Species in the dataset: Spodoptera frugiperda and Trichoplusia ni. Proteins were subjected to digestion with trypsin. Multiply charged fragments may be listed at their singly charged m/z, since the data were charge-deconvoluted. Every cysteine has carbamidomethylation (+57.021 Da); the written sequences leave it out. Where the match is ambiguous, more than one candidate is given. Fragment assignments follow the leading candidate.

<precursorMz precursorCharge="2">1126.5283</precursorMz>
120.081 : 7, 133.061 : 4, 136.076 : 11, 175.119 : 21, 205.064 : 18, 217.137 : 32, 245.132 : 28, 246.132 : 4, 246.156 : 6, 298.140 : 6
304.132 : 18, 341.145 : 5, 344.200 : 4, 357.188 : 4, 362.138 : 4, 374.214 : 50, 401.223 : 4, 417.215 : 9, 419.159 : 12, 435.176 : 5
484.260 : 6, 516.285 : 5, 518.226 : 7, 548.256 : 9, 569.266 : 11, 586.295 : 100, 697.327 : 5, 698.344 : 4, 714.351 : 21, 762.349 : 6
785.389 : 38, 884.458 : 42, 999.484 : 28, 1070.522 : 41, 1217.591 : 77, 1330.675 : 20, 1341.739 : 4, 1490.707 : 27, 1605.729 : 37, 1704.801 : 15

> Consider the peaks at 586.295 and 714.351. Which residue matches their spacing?
The gap is 128.056, which matches glutamine (Q), residue mass 128.059.

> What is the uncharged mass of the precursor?
M = (m/z − 1.00728) × 2 = 2251.042 Da.

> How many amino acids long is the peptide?
Its length is 20 residues.

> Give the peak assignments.
175.119  y1
246.156  y2
374.214  y3
586.295  y5
714.351  y6
785.389  y7
884.458  y8
999.484  y9
1070.522  y10
1217.591  y11
1330.675  y12
1490.707  y13
1605.729  y14
1704.801  y15
245.132  b2
344.200  b3
401.223  b4
548.256  b5
762.349  b7
357.188  y3-NH3
569.266  y5-NH3
697.327  y6-NH3
484.260  b5-CH4SO
217.137  a2
205.064  GM(+15.99) internal
304.132  VGM(+15.99) internal
341.145  QPD internal
362.138  M(+15.99)VD internal
417.215  LVGM(+15.99) internal
419.159  GM(+15.99)VD internal
120.081  imm F

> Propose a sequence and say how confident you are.
MLVGM(+15.99)VDCIFADVAQPDQAR
Confidence: firm
Competing matches: n/a

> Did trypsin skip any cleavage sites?
No site was missed.

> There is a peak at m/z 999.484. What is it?
Assignment for m/z 999.484: y9, i.e. the last 9 residues (DVAQPDQAR), charge 1+.

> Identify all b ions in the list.
b2, b3, b4, b5 and b7.